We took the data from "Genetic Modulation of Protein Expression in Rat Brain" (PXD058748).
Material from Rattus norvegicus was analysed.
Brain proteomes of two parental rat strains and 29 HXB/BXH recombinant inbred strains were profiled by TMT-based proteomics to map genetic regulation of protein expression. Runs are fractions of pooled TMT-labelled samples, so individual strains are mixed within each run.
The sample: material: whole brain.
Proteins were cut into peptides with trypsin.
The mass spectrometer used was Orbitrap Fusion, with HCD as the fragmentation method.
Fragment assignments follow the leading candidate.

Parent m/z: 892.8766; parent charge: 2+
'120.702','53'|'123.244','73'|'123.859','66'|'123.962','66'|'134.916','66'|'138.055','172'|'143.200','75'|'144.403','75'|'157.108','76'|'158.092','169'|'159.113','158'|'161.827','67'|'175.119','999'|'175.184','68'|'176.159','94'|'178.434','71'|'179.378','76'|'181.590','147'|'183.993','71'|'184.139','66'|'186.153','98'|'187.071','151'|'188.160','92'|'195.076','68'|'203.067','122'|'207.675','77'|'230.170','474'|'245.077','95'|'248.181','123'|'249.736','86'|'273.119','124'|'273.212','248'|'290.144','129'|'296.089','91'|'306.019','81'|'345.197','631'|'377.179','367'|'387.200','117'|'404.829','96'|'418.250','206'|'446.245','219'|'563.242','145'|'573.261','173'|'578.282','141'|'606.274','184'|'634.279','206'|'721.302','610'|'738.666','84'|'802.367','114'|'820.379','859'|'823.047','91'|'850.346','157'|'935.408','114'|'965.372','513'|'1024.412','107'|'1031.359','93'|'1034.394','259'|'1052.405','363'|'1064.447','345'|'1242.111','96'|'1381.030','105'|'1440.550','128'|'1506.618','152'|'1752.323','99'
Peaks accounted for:
175.119	y1 +R
290.144	y2 +D
377.179	y3 +S
563.242	y5 +GE
634.279	y6 +A
820.379	y8 +SV
935.408	y9 +D
1064.447	y10 +E
1440.550	y13 +TC[Carbamidomethyl]D
345.197	b1 +[TMT6plex]-D
446.245	b2 +T
606.274	b3 +C[Carbamidomethyl]
721.302	b4 +D
850.346	b5 +E
965.372	b6 +D
1052.405	b7 +S
157.108	y1-H2O
158.092	y1-NH3
273.119	y2-NH3
802.367	y8-H2O
1034.394	b7-H2O
418.250	a2
578.282	a3
1024.412	a7
187.071	int GE
203.067	int DS
245.077	int DE
230.170	cleaved tag
Candidate sequences: {"[TMT6plex]-DTC[Carbamidomethyl]DEDSVAGESDR": "99%"}
Modifications: a TMT 6/10/11-plex tag on the N-terminus and carbamidomethylation on C3 | Precursor error: +1.0 ppm | Explained intensity: 69% | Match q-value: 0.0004 | Taxon: Rattus norvegicus